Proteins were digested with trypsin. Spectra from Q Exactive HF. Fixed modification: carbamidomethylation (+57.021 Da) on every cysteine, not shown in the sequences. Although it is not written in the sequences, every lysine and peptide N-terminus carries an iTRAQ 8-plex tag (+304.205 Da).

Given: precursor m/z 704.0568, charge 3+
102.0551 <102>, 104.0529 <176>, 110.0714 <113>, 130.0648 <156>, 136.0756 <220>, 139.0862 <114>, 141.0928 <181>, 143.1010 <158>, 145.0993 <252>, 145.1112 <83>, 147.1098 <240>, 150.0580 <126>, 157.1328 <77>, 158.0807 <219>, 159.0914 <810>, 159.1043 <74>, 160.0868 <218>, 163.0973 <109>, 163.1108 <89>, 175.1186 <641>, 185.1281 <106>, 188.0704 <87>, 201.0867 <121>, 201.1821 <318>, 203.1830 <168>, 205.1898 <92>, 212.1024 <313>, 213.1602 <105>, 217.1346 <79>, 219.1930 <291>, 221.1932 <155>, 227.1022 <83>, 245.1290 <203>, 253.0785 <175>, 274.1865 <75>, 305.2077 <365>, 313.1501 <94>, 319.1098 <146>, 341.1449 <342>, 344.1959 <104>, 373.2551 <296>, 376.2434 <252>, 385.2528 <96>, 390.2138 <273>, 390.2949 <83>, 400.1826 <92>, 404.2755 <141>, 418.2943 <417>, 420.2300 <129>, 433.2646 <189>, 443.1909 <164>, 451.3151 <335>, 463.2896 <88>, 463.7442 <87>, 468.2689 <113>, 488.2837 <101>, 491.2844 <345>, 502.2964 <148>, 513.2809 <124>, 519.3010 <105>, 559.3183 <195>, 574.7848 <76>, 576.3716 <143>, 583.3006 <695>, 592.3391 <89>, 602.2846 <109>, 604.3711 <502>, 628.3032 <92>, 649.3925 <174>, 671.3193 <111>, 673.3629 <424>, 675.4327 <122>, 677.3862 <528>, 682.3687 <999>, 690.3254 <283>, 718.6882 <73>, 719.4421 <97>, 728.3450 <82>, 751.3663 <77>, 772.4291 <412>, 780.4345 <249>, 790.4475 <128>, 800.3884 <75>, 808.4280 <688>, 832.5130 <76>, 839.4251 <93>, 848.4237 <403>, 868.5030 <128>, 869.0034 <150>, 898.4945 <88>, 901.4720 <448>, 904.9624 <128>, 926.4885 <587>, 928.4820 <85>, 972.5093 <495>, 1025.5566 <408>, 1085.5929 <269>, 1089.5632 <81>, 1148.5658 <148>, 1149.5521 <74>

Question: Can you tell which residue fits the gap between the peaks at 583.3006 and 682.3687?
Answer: The observed gap, 99.0681, agrees with the residue mass of valine (V), 99.0684.

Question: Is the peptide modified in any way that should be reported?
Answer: No modification to report.

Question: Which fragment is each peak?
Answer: 102.0551 [E immonium] | 136.0756 [Y immonium] | 175.1186 [y1] | 274.1865 [y2] | 344.1959 [int VPF] | 373.2551 [y3] | 400.1826 [int VNAD] | 488.2837 [y4] | 559.3183 [y5] | 583.3006 [b2] | 673.3629 [y6] | 682.3687 [b3] | 772.4291 [y7] | 898.4945 [a5] | 901.4720 [y8] | 926.4885 [b5] | 972.5093 [y9] | 1025.5566 [b6] | 1085.5929 [y10]

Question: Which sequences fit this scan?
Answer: YDVPFVLAEVNADVVR
Certainty: confident, 99%
Other contenders: none found

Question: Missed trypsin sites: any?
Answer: No, none.